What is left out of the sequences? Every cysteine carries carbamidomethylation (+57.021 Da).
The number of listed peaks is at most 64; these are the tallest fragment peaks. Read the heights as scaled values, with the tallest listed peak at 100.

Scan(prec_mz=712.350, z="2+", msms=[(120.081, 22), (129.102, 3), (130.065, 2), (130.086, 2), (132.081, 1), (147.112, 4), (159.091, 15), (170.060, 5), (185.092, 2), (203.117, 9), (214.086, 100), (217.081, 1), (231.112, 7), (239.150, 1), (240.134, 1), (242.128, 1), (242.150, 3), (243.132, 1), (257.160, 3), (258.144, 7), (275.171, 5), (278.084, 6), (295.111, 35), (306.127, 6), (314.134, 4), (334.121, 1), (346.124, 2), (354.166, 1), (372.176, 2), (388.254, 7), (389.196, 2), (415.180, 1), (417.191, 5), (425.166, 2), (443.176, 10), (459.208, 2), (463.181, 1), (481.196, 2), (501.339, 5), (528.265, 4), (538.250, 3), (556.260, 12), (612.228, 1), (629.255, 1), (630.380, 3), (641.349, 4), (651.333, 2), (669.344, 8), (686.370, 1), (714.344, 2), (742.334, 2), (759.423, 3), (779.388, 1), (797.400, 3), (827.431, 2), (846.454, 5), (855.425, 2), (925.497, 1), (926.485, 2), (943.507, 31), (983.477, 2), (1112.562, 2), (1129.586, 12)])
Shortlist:
1. FM[+15.9949]WPSEELLQK: 0.99
Calculated mass: 1422.6853 Da; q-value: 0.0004; Residues the ladder does not order: F1-M2
Peak annotations: 295.111: b2, 943.507: y8, 120.081: immonium F, 159.091: immonium W, 556.260: internal PSEEL, 1129.586: y9, 443.176: internal PSEE, 669.344: internal PSEELL, 231.112: b2-CH4SO, 388.254: y3, 258.144: y2-NH3, 306.127: internal M[+15.9949]W-CO, 417.191: b3-CH4SO, 846.454: y7, 501.339: y4, 275.171: y2, 147.112: y1, 314.134: internal PSE, 129.102: y1-H2O, 257.160: y2-H2O, 630.380: y5, 242.150: internal LQ, 759.423: y6, 459.208: internal SEEL, 346.124: internal SEE, 130.086: y1-NH3, 926.485: y8-NH3, 372.176: internal EEL, 185.092: internal PS, 1112.562: y9-NH3, 243.132: internal EL, 334.121: internal M[+15.9949]W, 217.081: internal SE, 463.181: b3-H2O, 354.166: internal EEL-H2O, 925.497: y8-H2O

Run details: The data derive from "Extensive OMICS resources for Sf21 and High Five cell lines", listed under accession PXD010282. The study's record names Spodoptera frugiperda and Trichoplusia ni. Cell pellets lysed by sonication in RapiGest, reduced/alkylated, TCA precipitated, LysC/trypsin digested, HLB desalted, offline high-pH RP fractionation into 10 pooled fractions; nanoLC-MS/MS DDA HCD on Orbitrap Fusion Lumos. Sample conditions: strain: Sf21; material: cells; extract: tryptic peptides, high pH reversed-phase prefractionated; method: MaxQuant Andromeda peak list, HCD FTMS. Proteolysis: trypsin. Where isotope peaks gave a fragment's charge, it was converted to its singly charged m/z.